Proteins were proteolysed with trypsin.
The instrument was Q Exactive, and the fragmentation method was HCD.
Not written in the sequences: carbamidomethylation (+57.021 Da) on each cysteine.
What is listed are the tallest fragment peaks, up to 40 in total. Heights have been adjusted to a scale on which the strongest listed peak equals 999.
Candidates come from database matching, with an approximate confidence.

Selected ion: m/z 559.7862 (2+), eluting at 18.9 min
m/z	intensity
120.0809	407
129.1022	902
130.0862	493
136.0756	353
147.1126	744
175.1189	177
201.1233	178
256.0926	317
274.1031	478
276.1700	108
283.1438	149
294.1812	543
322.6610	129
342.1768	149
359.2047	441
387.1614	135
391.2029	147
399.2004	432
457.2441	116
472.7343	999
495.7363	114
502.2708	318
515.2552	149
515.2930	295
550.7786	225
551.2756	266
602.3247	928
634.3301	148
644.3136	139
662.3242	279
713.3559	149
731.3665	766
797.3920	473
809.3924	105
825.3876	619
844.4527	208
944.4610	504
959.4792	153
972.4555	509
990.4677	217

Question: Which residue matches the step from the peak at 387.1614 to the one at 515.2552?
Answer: The match is lysine (K): gap 128.0938, residue mass 128.0950.

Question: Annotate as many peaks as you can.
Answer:
- 120.0809: imm F
- 129.1022: y1-H2O
- 130.0862: y1-NH3
- 136.0756: imm Y
- 147.1126: y1
- 276.1700: y2-H2O
- 294.1812: y2
- 322.6610: b5-H2O²⁺
- 387.1614: b3
- 457.2441: y3
- 502.2708: y7²⁺
- 515.2552: b4
- 550.7786: precursor-H2O²⁺
- 551.2756: precursor-NH3²⁺
- 634.3301: a5
- 644.3136: b5-H2O
- 662.3242: b5
- 797.3920: a6
- 825.3876: b6
- 944.4610: a7
- 972.4555: b7

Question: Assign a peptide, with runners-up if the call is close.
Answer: DRDKFYFK
Match confidence: 0.99
Runners-up: none

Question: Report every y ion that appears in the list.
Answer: y1, y2, y3 and y7.

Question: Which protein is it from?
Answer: Rab GTPase-activating protein 1-like (RABGAP1L, Q5R372), residues 297 to 304.